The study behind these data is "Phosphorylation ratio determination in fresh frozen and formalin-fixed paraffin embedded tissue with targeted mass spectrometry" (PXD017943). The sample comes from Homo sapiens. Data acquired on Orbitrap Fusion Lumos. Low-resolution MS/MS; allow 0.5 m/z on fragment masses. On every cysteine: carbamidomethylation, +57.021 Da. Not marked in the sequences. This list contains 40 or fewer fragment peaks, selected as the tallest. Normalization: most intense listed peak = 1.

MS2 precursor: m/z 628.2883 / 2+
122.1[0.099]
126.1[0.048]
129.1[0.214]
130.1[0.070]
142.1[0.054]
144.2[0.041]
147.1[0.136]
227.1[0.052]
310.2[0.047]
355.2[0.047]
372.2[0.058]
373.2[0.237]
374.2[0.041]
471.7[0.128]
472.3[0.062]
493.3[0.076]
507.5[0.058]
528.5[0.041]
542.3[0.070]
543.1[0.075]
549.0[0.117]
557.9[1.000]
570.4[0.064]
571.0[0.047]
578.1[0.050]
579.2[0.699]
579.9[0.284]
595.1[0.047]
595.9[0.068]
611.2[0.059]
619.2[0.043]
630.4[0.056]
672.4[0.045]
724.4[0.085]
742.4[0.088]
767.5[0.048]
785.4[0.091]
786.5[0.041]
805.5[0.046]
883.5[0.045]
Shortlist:
1) KSEAPS[Phospho]GESRK | favoured
2) KSEAPSGES[Phospho]RK | outside chance
3) KS[Phospho]EAPSGESRK | outside chance
These differ only in where the modification sits.
Ion assignments (top candidate): y1 at 147.1 | y1-H2O at 129.1 | y3-NH3 at 373.2 | y7-H3PO4 at 742.4 | y9-H3PO4++ at 471.7 | precursor-H3PO4++ at 579.2 | y3-NH3 M+1 at 374.2